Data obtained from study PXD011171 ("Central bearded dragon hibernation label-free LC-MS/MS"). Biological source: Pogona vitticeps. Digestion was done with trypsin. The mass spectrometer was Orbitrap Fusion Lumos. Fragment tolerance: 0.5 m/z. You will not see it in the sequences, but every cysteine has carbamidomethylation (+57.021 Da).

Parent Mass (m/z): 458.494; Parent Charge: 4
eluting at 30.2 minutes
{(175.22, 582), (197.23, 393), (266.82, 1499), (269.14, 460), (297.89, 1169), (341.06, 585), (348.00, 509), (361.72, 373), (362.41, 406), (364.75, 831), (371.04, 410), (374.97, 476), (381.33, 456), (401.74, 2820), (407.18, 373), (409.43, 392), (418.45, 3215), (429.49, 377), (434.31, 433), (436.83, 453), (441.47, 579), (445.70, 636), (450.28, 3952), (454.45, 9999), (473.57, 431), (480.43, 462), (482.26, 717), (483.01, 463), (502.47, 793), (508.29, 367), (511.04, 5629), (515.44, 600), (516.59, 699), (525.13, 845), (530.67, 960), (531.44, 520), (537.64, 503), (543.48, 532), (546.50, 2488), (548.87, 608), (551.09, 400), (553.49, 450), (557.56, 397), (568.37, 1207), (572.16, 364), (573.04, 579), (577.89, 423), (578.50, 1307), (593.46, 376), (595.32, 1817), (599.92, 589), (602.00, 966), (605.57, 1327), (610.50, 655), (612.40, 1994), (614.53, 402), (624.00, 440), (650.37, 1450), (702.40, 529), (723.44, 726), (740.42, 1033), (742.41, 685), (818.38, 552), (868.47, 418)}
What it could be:
#1 KEFVHVAPSPDTYRGK, probability 90%
Monoisotopic mass: 1829.9424 Da; Backbone bonds with an ion: 3 of 15; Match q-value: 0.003; Taxon: Pogona vitticeps; Stretches of unproven order: E2-V6, P8-K16
Ion assignments: 364.75 y10+++; 511.04 y9++; 546.50 y10++; 568.37 y15+++; 595.32 b11-H2O++; 740.42 b6; 818.38 y7-H2O